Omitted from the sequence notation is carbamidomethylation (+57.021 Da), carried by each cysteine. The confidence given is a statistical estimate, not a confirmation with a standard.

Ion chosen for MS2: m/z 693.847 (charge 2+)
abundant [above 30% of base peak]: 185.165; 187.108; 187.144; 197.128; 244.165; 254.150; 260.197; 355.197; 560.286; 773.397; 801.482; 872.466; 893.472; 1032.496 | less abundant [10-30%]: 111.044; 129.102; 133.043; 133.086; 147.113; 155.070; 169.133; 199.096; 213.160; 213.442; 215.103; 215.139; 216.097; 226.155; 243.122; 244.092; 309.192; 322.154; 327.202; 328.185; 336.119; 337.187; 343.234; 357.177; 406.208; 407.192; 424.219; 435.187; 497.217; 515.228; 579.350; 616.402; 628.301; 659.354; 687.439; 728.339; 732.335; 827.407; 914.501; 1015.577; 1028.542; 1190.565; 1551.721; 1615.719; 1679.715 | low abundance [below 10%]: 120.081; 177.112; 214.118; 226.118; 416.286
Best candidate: (+26)-LGGTCVNVGCVPK
Certainty: good
Modified residues: an acetaldehyde adduct on the N-terminus
Bonds covered: 10 of 12
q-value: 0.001
From protein: Glutathione reductase, mitochondrial (GSR, P00390)
Taxon: Homo sapiens
Precursor neutral mass: 1385.679 Da
Residues whose order the peaks leave open: L1-G2, G9-C10
Annotated peaks: 147.113: y1, 244.165: y2, 343.234: y3, 560.286: y5, 659.354: y6, 773.397: y7, 872.466: y8, 1032.496: y9, 1190.565: y11, 197.128: b2, 254.150: b3, 355.197: b4, 515.228: b5, 728.339: b7, 827.407: b8, 129.102: y1-H2O, 337.187: b4-H2O, 497.217: b5-H2O, 169.133: a2, 226.155: a3, 327.202: a4, 214.118: int VN, 216.097: int GGT, 133.043: Imm-C(cam)

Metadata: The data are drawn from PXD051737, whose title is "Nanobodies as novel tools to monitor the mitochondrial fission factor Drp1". The sample was prepared from Homo sapiens. Sample details: strain: U2OS; material: cell lysate pull-down (bound fraction); extract: nanotrap immunoprecipitation. For digestion, trypsin was used. The mass spectrometer was Q Exactive HF. Peaks come from MaxQuant's processed lists, in which most multiply charged fragments are given as 1+.